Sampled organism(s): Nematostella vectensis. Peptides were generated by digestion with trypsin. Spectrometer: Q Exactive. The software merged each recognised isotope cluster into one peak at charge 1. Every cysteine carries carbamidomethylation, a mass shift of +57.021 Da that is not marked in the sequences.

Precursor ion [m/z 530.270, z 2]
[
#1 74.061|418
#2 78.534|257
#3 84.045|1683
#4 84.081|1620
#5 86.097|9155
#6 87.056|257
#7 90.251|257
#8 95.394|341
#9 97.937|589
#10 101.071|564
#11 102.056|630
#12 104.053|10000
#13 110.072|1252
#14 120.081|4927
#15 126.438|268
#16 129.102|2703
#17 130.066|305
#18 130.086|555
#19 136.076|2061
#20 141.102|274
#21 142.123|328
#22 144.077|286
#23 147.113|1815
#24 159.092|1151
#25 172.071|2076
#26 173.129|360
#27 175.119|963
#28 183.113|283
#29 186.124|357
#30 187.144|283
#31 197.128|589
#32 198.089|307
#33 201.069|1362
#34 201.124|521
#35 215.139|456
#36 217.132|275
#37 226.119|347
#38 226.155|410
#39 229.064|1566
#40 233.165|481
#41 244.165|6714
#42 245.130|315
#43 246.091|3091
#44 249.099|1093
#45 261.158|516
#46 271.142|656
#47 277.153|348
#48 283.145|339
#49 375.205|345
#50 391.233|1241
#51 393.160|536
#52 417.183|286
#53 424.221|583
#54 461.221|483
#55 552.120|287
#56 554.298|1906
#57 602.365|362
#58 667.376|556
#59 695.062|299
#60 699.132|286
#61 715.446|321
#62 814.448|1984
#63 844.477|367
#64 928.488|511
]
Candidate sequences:
  MNFIYFPK [99%]
Monoisotopic mass: 1058.5259 Da | Intensity explained: 72% | Cleavages seen: 7 of 7 | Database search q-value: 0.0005 | Observed mass: 1058.525 Da
Matched peaks:
147.113	y1
244.165	y2
391.233	y3
554.298	y4
667.376	y5
814.448	y6
928.488	y7
246.091	b2
393.160	b3
129.102	y1-H2O
130.086	y1-NH3
226.155	y2-H2O
229.064	b2-NH3
217.132	internal-FP-CO
233.165	internal-FI-CO
245.130	internal-FP
261.158	internal-FI
277.153	internal-IY
375.205	internal-NFI
424.221	internal-FIY
84.081	K-NH3 immonium
86.097	L/I immonium
87.056	N immonium
104.053	M immonium
120.081	F immonium
136.076	Y immonium